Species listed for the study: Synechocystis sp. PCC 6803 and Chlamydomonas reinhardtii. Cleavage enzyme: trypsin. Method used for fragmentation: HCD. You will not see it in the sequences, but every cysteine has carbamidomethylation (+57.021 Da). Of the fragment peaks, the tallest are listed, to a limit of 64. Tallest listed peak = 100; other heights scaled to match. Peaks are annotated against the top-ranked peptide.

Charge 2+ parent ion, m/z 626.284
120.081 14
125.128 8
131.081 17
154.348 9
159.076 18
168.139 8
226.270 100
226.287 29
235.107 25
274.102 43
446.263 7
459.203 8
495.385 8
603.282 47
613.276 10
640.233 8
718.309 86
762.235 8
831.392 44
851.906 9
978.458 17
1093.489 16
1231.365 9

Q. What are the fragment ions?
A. 603.282 [y5+]; 718.309 [y6+]; 831.392 [y7+]; 978.458 [y8+]; 1093.489 [y9+]; 159.076 [b2+]; 274.102 [b3+]; 131.081 [a2+]; 120.081 [imm F]

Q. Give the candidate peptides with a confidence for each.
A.
#1 SADFLDGQNER - secure

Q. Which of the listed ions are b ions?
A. b2 and b3.